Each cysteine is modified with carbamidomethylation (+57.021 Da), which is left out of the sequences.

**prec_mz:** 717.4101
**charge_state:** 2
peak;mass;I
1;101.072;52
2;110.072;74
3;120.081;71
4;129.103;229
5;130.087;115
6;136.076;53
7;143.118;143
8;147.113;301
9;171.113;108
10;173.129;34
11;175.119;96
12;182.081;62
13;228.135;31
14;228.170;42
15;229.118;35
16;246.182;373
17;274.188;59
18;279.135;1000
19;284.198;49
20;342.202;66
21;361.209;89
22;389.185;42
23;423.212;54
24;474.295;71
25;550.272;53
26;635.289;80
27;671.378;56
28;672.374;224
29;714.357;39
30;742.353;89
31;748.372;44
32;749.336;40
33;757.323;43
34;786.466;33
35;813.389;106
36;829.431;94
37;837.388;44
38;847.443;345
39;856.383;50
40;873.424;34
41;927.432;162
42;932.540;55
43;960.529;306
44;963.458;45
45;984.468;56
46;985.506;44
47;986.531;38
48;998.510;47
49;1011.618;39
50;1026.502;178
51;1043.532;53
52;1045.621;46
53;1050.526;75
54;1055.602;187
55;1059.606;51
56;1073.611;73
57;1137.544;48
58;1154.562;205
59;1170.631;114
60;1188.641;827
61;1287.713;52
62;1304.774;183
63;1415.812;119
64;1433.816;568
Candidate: EHRPDLVILDVK
Confidence: high, 99%
Modified residues: none
Formula: C64H108N18O19
Error: +1.3 ppm
Intensity explained: 54%
Cleavages seen: 9 of 11
Protein: Transcriptional regulatory protein pdtaR (pdtaR, A0ABY3Z930)
Location: 65-76
Taxon: Streptomyces rimosus
Observed mass: 1432.806 Da
Peak labels: 147.113 [y1], 246.182 [y2], 361.209 [y3], 474.295 [y4], 1011.618 [y9], 1304.774 [y11], 423.212 [b3], 635.289 [b5], 748.372 [b6], 847.443 [b7], 960.529 [b8], 1073.611 [b9], 1188.641 [b10], 1287.713 [b11], 129.103 [y1-H2O], 130.087 [y1-NH3], 228.170 [y2-H2O], 829.431 [b7-H2O], 1055.602 [b9-H2O], 1170.631 [b10-H2O], 932.540 [a8], 1045.621 [a9], 1433.816 [parent], 229.118 [int(DL)], 342.202 [int(ILD)], 110.072 [H immonium]

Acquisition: Species: Streptomyces rimosus subsp. rimosus. For digestion, trypsin was used. Instrument for these spectra: Q Exactive HF. Fragment m/z values are singly charged equivalents where a charge could be assigned, and as recorded otherwise.